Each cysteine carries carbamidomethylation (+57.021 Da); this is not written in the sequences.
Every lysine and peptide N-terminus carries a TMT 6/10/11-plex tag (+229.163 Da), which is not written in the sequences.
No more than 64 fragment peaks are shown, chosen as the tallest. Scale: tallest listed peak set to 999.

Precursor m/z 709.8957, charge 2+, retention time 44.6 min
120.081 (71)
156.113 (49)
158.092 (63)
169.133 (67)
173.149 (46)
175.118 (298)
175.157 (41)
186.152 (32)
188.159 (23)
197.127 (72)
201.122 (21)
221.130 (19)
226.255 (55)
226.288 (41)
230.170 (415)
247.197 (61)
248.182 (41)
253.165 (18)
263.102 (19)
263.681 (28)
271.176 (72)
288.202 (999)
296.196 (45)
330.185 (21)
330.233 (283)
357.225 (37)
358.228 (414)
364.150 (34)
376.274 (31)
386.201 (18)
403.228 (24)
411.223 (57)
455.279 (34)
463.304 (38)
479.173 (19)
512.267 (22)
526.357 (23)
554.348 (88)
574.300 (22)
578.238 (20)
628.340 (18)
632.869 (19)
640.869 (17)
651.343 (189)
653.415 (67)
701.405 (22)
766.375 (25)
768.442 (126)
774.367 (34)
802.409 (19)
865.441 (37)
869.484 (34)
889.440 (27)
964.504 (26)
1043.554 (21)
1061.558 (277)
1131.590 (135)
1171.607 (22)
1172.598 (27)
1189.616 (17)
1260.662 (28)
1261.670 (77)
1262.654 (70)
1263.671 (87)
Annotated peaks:
- imm(F), 120.081
- y1-NH3, 158.092
- int PV-CO, 169.133
- y1, 175.118
- int PV, 197.127
- tag ion, 230.170
- int FD, 263.102
- y2-NH3, 271.176
- y2, 288.202
- int PVV, 296.196
- a1, 330.233
- b1, 358.228
- int DTF, 364.150
- y3-NH3, 386.201
- y3, 403.228
- int PVVD, 411.223
- b2, 455.279
- int DTFD, 479.173
- int PVVDT, 512.267
- a3, 526.357
- b3, 554.348
- y5, 651.343
- b4, 653.415
- y6, 766.375
- b5, 768.442
- y7, 865.441
- b6, 869.484
- y8, 964.504
- y9-H2O, 1043.554
- y9, 1061.558
- b8, 1131.590
Match: QPVVDTFDIR, 99%
Calculated mass: 1417.7768 Da
Source protein: Histone-arginine methyltransferase CARM1 (CARM1, Q86X55)
Residues: 337-346
Taxon: Homo sapiens

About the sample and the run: Sample species: Homo sapiens. Sample conditions: strain: SaOS-2; material: osteosarcoma cells; tmt mix: MST4 overexpression and empty vector control, three replicates each. Protease: trypsin. Instrument: Orbitrap Fusion (fragmentation by HCD).